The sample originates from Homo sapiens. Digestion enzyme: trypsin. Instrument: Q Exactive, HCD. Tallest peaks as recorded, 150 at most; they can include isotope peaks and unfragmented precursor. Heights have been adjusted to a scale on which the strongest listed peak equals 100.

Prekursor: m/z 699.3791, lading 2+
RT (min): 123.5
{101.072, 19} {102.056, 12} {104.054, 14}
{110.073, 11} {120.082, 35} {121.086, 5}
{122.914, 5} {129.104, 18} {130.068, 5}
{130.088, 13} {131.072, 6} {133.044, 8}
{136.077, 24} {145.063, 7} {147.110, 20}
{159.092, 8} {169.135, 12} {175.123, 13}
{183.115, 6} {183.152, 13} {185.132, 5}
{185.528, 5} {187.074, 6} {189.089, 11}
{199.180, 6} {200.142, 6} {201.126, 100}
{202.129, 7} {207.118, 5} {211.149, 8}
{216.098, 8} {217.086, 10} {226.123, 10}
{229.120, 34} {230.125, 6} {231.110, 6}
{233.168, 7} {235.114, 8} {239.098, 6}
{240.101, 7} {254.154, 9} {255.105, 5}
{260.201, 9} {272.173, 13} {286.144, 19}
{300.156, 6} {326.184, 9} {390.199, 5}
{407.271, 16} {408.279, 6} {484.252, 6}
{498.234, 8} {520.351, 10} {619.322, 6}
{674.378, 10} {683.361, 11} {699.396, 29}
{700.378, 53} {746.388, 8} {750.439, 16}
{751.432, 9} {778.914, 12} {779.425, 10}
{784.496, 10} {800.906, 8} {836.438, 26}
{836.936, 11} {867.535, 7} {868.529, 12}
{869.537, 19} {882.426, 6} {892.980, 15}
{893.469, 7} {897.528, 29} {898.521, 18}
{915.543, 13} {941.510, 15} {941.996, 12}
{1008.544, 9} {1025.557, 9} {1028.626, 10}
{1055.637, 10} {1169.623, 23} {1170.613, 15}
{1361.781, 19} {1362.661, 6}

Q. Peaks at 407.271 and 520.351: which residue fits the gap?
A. Between the peaks lies a gap of 113.080, matching leucine or isoleucine (L/I), for which the residue mass is 113.084.

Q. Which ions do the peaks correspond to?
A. Q immonium at 101.07, E immonium at 102.06, F immonium at 120.08, F immonium isotope at 121.09, y1-H2O at 129.10, y1-NH3 at 130.09, y1 at 147.11, a2 at 201.13, a2 isotope at 202.13, b2 at 229.12, b2 isotope at 230.13, y2 at 260.20, b3 at 286.14, y3 at 407.27, y4 at 520.35, y6 at 750.44, y8-NH3 at 1008.54, y8 at 1025.56, y10 at 1169.62

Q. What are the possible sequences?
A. DLGSQFTEIFIK
Posterior probability: 99%

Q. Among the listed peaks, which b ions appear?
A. b2 and b3.

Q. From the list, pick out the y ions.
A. y1, y2, y3, y4, y6, y8 and y10.